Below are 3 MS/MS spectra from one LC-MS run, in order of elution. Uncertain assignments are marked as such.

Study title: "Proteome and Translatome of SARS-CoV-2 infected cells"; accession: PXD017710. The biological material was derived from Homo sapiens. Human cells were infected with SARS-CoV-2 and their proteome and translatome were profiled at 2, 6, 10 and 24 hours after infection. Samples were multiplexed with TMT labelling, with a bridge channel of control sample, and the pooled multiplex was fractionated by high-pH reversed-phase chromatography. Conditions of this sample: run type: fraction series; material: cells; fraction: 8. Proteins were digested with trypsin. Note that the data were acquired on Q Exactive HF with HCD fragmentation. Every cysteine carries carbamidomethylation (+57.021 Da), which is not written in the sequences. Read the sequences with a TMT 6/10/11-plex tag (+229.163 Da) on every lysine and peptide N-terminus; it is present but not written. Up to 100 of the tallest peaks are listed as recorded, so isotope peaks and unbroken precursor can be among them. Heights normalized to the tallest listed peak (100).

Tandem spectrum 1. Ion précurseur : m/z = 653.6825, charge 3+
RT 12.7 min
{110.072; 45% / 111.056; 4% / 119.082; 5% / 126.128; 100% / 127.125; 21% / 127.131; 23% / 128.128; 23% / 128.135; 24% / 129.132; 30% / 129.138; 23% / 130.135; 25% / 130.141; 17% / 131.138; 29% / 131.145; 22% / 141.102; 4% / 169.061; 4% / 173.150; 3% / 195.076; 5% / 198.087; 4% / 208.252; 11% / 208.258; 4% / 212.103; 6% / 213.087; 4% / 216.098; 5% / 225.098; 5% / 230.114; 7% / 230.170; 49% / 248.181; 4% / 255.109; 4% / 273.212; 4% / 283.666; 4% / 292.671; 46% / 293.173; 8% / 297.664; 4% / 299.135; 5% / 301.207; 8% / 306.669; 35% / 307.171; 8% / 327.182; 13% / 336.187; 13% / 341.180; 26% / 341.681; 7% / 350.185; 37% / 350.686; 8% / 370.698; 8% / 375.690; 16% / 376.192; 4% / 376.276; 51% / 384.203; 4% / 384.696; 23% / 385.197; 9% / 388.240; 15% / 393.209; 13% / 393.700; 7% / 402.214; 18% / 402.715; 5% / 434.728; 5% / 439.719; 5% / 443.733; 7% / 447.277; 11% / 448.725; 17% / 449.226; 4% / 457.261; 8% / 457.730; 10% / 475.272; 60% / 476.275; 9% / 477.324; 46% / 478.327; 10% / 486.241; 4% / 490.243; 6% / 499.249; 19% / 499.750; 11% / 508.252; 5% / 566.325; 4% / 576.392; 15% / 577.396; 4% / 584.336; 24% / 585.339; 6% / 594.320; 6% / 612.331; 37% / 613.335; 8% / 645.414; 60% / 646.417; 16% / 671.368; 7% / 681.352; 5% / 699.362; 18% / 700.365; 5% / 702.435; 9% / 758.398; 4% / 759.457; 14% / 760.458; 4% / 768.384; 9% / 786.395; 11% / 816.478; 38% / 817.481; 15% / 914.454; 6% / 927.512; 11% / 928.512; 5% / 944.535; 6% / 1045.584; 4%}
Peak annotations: 376.276 is y1, 477.324 is y2, 576.392 is y3, 645.414 is y4, 702.435 is y5, 759.457 is y6, 816.478 is y7, 944.535 is y8, 1045.584 is y9, 301.207 is b1, 388.240 is b2, 475.272 is b3, 612.331 is b4, 306.669 is b4++, 699.362 is b5, 350.185 is b5++, 786.395 is b6, 393.700 is b6++, 914.454 is b7, 457.730 is b7++, 508.252 is b8++, 927.512 is y8-NH3, 457.261 is b3-H2O, 594.320 is b4-H2O, 297.664 is b4-H2O++, 681.352 is b5-H2O, 341.180 is b5-H2O++, 768.384 is b6-H2O, 384.696 is b6-H2O++, 448.725 is b7-H2O++, 499.249 is b8-H2O++, 273.212 is a1, 447.277 is a3, 584.336 is a4, 671.368 is a5, 758.398 is a6, 198.087 is int(SQ-H2O), 212.103 is int(QT-H2O), 216.098 is int(SQ), 225.098 is int(SH), 230.114 is int(QT), 110.072 is H immonium, 230.170 is tag ion, 126.128 is reporter ion, 127.125 is reporter ion, 127.131 is reporter ion, 128.128 is reporter ion, 128.135 is reporter ion, 129.132 is reporter ion, 129.138 is reporter ion, 130.135 is reporter ion, 130.141 is reporter ion, 131.138 is reporter ion, 131.145 is reporter ion, 307.171 is b4++ iso1, 341.681 is b5-H2O++ iso1, 350.686 is b5++ iso1, 385.197 is b6-H2O++ iso1, 449.226 is b7-H2O++ iso1, 476.275 is b3 iso1, 478.327 is y2 iso1, 499.750 is b8-H2O++ iso1, 577.396 is y3 iso1, 585.339 is a4 iso1, 613.335 is b4 iso1, 646.417 is y4 iso1, 700.365 is b5 iso1, 760.458 is y6 iso1, 817.481 is y7 iso1, 928.512 is y8-NH3 iso1
Peptide call: ASSHSSQTQGGGS[-18.0106]VTK
Certainty: 90%

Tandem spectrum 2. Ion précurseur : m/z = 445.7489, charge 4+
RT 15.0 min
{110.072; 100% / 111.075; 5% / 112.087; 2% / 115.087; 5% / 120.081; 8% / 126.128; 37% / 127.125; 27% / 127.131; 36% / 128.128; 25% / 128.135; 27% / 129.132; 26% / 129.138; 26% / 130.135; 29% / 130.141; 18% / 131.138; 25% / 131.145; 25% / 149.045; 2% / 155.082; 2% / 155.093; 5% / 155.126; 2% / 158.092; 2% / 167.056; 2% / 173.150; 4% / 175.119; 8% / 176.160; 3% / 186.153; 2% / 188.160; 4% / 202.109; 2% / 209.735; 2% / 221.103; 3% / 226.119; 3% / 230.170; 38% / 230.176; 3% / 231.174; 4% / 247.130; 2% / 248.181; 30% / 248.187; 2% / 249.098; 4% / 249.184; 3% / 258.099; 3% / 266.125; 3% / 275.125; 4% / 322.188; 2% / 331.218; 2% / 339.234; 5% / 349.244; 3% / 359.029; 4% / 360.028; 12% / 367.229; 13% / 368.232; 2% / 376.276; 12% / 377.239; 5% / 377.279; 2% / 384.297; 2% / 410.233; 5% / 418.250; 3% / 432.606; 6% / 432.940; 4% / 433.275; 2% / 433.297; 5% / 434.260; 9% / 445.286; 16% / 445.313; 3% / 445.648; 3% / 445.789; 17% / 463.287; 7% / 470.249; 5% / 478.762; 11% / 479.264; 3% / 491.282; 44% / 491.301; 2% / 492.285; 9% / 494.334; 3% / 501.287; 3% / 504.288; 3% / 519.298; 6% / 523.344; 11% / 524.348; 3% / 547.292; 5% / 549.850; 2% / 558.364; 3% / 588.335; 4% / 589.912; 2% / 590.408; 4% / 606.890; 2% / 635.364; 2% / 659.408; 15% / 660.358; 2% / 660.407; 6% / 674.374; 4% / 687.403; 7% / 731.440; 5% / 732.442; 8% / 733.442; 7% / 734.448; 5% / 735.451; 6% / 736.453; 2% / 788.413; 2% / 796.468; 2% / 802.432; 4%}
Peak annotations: 175.119 is y1, 322.188 is y2, 410.233 is y6++, 478.762 is y7++, 547.292 is y8++, 377.239 is b1, 434.260 is b2, 491.282 is b3, 588.335 is b4, 687.403 is b5, 158.092 is y1-NH3, 674.374 is y5-NH3, 802.432 is y6-NH3, 470.249 is y7-NH3++, 349.244 is a1, 463.287 is a3, 659.408 is a5, 155.082 is int(GP), 247.130 is int(HH-CO), 266.125 is int(HQ), 275.125 is int(HH), 110.072 is H immonium, 112.087 is R-NH3 immonium, 120.081 is F immonium, 230.170 is tag ion, 126.128 is reporter ion, 127.125 is reporter ion, 127.131 is reporter ion, 128.128 is reporter ion, 128.135 is reporter ion, 129.132 is reporter ion, 129.138 is reporter ion, 130.135 is reporter ion, 130.141 is reporter ion, 131.138 is reporter ion, 131.145 is reporter ion, 111.075 is H immonium iso1, 231.174 is tag ion iso1, 479.264 is y7++ iso1, 492.285 is b3 iso1, 660.407 is a5 iso1
Peptide call: FGGPVHHQAQR[+14.0157]FR
Certainty: 85%
Competing matches: something unlisted (15%)

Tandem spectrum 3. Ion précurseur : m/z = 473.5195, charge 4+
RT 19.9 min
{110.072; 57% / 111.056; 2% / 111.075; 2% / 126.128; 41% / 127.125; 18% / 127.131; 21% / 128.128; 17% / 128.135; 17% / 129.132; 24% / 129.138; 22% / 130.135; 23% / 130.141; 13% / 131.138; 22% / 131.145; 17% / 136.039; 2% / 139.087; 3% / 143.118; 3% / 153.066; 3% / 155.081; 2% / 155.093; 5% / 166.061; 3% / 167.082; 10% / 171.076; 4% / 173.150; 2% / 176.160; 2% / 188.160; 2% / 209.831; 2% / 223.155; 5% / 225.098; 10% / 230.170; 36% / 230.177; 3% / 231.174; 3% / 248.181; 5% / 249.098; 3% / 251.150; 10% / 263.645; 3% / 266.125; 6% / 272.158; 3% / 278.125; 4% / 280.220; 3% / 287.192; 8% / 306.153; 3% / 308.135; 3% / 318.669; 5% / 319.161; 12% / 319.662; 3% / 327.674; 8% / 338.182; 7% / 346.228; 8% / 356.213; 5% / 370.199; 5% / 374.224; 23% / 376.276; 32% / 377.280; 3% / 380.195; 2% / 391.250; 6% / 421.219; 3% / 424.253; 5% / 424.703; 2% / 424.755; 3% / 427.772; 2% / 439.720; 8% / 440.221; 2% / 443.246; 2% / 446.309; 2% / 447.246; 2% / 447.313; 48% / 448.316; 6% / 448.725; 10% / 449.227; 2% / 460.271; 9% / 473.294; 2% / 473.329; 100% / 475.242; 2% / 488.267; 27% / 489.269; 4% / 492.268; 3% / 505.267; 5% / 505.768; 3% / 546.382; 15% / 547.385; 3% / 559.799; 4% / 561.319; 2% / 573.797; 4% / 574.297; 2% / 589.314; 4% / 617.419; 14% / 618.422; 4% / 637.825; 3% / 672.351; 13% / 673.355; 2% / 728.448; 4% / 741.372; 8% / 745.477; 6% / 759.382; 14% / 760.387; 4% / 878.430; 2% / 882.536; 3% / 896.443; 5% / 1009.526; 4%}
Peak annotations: 376.276 is y1, 447.313 is y2, 546.382 is y3, 617.419 is y4, 745.477 is y5, 882.536 is y6, 287.192 is b1, 374.224 is b2, 488.267 is b3, 589.314 is b4, 759.382 is b6, 896.443 is b7, 448.725 is b7++, 1009.526 is b8, 505.267 is b8++, 573.797 is b9++, 637.825 is b10++, 728.448 is y5-NH3, 356.213 is b2-H2O, 672.351 is b5-H2O, 741.372 is b6-H2O, 878.430 is b7-H2O, 439.720 is b7-H2O++, 346.228 is a2, 460.271 is a3, 561.319 is a4, 153.066 is int(TS[-18.0106]-H2O), 171.076 is int(TS[-18.0106]), 223.155 is int(HL-CO), 251.150 is int(HL), 266.125 is int(HQ), 308.135 is int(TS[-18.0106]H), 421.219 is int(TS[-18.0106]HL), 110.072 is H immonium, 230.170 is tag ion, 126.128 is reporter ion, 127.125 is reporter ion, 127.131 is reporter ion, 128.128 is reporter ion, 128.135 is reporter ion, 129.132 is reporter ion, 129.138 is reporter ion, 130.135 is reporter ion, 130.141 is reporter ion, 131.138 is reporter ion, 131.145 is reporter ion, 111.075 is H immonium iso1, 231.174 is tag ion iso1, 377.280 is y1 iso1, 440.221 is b7-H2O++ iso1, 448.316 is y2 iso1, 449.227 is b7++ iso1, 489.269 is b3 iso1, 505.768 is b8++ iso1, 547.385 is y3 iso1, 574.297 is b9++ iso1, 618.422 is y4 iso1, 673.355 is b5-H2O iso1, 760.387 is b6 iso1
Peptide call: GSNTTS[-18.0106]HLHQAVAK
Certainty: 60%
Competing matches: GSNTT[-18.0106]SHLHQAVAK (25%)